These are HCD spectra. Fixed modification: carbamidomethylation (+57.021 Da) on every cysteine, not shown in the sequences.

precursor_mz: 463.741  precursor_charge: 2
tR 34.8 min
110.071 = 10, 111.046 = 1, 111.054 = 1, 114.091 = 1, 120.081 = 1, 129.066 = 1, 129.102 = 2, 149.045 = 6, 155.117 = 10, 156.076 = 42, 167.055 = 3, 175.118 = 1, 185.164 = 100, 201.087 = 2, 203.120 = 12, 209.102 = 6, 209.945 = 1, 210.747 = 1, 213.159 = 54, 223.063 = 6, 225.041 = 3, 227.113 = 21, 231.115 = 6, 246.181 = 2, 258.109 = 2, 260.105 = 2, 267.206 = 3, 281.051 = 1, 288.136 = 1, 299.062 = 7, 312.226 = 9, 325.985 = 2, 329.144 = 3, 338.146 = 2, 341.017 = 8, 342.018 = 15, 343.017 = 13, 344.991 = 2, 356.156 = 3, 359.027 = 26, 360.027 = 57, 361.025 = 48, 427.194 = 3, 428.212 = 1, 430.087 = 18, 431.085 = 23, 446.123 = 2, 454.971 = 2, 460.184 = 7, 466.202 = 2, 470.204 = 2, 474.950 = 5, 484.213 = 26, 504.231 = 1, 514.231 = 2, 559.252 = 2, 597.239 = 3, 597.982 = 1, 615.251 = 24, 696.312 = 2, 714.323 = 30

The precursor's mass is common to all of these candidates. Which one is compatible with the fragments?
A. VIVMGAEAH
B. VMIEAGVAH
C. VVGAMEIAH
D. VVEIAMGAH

Final answer: A, VIVMGAEAH. b and y ions with a match: 9 for A, 3 for B, 2 for C and 2 for D.

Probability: 99%
Peak labels:
  185.16 a2
  213.16 b2
  156.08 y1
  714.32 y7
  484.21 y5
  615.25 y6
  227.11 y2
  203.12 internal VM-CO
  110.07 H immonium
  312.23 b3
  231.12 internal VM
  209.10 y2-H2O
  597.24 y6-H2O
  356.16 y3
  329.14 internal GAEA
  427.19 y4
  201.09 internal AE
  466.20 y5-H2O
  260.11 internal MGA
  696.31 y7-H2O
  338.15 y3-H2O
  258.11 internal GAE
  288.14 internal VMG
  129.07 internal GA